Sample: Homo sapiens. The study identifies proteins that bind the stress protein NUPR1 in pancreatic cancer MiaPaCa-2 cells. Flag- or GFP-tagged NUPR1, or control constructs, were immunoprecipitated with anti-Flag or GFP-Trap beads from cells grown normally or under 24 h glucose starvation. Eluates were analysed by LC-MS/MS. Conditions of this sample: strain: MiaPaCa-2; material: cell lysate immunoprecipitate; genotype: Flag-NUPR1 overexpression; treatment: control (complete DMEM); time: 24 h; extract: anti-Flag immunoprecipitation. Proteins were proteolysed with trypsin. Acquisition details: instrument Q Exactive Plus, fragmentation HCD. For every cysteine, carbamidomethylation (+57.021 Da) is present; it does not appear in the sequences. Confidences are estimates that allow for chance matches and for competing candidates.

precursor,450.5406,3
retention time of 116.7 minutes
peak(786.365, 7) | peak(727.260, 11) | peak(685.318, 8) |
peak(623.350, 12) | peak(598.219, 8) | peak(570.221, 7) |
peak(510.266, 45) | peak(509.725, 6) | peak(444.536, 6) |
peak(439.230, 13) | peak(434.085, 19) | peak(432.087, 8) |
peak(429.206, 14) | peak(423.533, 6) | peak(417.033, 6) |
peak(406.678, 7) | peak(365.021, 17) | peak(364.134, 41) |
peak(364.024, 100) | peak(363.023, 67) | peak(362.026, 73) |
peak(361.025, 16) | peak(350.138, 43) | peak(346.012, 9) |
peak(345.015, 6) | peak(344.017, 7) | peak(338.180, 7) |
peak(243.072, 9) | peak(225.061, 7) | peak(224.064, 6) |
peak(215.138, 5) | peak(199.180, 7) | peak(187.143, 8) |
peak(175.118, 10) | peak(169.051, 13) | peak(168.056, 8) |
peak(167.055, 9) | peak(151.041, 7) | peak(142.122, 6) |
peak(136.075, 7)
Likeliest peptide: M[Oxidation]ALDIEIATYR plus a calcium ion in place of two protons (+37.947 Da), site not determined (confidence 90%)
Labelled peaks:
mz,ion
136.08,immonium Y
175.12,y1
338.18,y2
429.21,p-CH4SO^3
439.23,y3
444.54,p-H2O^3
509.73,y8^2
510.27,y4
570.22,a5
598.22,b5
623.35,y5
727.26,b6